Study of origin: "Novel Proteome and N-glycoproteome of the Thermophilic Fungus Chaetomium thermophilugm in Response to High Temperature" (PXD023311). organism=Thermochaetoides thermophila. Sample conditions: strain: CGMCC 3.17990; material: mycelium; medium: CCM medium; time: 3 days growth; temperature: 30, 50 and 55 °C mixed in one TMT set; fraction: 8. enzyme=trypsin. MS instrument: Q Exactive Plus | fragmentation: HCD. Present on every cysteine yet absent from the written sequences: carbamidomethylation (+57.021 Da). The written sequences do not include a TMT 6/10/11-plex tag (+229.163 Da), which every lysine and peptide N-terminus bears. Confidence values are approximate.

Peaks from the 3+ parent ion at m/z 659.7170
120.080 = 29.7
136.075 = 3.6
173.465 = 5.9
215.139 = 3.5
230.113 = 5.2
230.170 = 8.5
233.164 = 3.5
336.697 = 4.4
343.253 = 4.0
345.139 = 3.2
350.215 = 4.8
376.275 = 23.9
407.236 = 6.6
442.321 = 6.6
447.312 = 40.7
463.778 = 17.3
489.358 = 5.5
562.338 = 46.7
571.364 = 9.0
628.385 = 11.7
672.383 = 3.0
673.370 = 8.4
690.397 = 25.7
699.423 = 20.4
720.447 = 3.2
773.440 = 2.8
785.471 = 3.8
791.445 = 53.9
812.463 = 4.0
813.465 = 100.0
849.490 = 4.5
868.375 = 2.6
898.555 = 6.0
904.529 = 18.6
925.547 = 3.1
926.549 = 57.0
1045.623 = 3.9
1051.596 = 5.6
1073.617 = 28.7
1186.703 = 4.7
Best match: IVEGANLFITQDAK - 99%
Modified residues: only the fixed ones | Molecular formula: C84[13C]8H151N19[15N]2O26 | Precursor error: -2.9 ppm | Cleavages seen: 13 of 13 | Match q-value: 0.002 | Source protein: NAD-specific glutamate dehydrogenase (CTHT_0027020, G0S6V6) | Position in protein: 902-915 | Taxon: Chaetomium thermophilum | Measured neutral mass: 1976.129 Da | Order not shown by the fragments: none
Peak identities:
y1: 376.275
y2: 447.312
y3: 562.338
y4: 690.397
y5: 791.445
y6: 904.529
y7: 1051.596
b1: 343.253
b2: 442.321
b3: 571.364
b4: 628.385
b5: 699.423
b6: 813.465
b7: 926.549
b8: 1073.617
b9: 1186.703
y4-18: 672.383
y4-17: 673.370
y4-18^2+: 336.697
y5-18: 773.440
a6: 785.471
a7: 898.555
a8: 1045.623
int. IT: 215.139
int. TQ: 230.113
int. TQD: 345.139
immonium F: 120.080
cleaved tag: 230.170